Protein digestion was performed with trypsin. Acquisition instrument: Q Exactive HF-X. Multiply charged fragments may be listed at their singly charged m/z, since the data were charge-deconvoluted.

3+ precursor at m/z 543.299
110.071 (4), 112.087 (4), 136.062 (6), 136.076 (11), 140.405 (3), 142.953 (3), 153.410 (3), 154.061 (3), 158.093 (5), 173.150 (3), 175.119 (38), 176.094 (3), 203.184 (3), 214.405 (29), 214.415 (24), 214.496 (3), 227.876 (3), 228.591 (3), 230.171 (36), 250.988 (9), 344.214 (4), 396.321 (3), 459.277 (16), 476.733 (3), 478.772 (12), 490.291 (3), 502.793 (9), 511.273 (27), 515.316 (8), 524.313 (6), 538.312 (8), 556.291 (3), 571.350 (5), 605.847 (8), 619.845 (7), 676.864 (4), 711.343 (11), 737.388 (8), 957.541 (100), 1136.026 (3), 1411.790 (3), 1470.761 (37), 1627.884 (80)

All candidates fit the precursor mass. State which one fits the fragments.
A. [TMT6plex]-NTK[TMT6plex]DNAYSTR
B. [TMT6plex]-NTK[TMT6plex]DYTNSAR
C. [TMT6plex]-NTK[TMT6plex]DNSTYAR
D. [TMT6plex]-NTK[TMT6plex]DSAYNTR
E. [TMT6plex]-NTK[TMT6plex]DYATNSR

Answer: D
Compare the matched b and y ions: 5 for A, 4 for B, 4 for C, 8 for D and 4 for E.

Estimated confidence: near certain, 99%
Fragment matches:
112.087: imm(R-NH3)
136.076: imm(Y)
158.093: y1-NH3
175.119: y1
230.171: whole tag
344.214: b1
459.277: b4²⁺
502.793: b5²⁺
538.312: b6²⁺
619.845: b7²⁺
676.864: b8²⁺
711.343: y6
1627.884: precursor